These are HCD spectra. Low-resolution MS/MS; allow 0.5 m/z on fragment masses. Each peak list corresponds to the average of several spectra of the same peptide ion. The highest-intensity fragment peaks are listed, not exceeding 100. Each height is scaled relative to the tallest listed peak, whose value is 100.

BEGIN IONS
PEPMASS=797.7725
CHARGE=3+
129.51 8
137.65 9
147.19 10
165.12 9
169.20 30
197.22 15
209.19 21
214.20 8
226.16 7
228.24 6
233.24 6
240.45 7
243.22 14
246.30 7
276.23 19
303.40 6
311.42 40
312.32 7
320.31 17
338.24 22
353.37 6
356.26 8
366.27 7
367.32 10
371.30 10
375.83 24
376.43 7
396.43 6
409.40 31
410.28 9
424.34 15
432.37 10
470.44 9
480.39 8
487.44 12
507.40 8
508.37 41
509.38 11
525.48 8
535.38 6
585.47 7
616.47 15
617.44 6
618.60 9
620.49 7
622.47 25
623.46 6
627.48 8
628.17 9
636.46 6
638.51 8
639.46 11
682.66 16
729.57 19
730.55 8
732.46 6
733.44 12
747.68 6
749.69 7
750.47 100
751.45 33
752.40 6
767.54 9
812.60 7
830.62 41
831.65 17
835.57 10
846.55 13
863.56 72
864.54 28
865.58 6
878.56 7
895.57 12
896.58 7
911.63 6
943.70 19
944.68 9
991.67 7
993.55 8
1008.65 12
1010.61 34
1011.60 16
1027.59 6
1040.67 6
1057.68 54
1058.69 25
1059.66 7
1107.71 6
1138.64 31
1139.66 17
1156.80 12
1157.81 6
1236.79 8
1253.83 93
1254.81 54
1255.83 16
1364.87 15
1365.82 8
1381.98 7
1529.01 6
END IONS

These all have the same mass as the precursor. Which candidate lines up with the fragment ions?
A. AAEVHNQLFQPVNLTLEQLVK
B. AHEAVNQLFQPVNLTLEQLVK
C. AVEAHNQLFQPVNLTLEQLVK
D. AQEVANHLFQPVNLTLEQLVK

Result: B, AHEAVNQLFQPVNLTLEQLVK.

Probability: 0.99
Peak identities:
| m/z | ion |
|---|---|
| 147.19 | y1 |
| 209.19 | b2 |
| 228.24 | y2-H2O |
| 246.30 | y2 |
| 320.31 | b3-H2O |
| 338.24 | b3 |
| 375.83 | b7(2+) |
| 409.40 | b4 |
| 410.28 | b4 13C |
| 432.37 | b8(2+) |
| 470.44 | y4-NH3 |
| 480.39 | a5 |
| 487.44 | y4 |
| 508.37 | b5 |
| 509.38 | b5 13C |
| 616.47 | y5 |
| 617.44 | y5 13C |
| 618.60 | b11(2+) or y11-H2O(2+) |
| 622.47 | b6 |
| 623.46 | b6 13C |
| 627.48 | y11(2+) |
| 682.66 | y12-H2O(2+) |
| 729.57 | y6 |
| 730.55 | y6 13C |
| 732.46 | b7-H2O |
| 733.44 | b7-NH3 |
| 750.47 | b7 |
| 751.45 | b7 13C |
| 830.62 | y7 |
| 831.65 | y7 13C |
| 835.57 | a8 |
| 846.55 | b8-NH3 |
| 863.56 | b8 |
| 864.54 | b8 13C |
| 943.70 | y8 |
| 944.68 | y8 13C |
| 993.55 | b9-NH3 |
| 1010.61 | b9 |
| 1011.60 | b9 13C |
| 1027.59 | y18(2+) |
| 1040.67 | y9-NH3 |
| 1057.68 | y9 |
| 1058.69 | y9 13C |
| 1138.64 | b10 |
| 1139.66 | b10 13C |
| 1156.80 | y10 |
| 1157.81 | y10 13C |
| 1236.79 | y11-NH3 |
| 1253.83 | y11 |
| 1254.81 | y11 13C |
| 1364.87 | y12-NH3 |
| 1365.82 | y12-NH3 13C |
| 1381.98 | y12 |
| 1529.01 | y13 |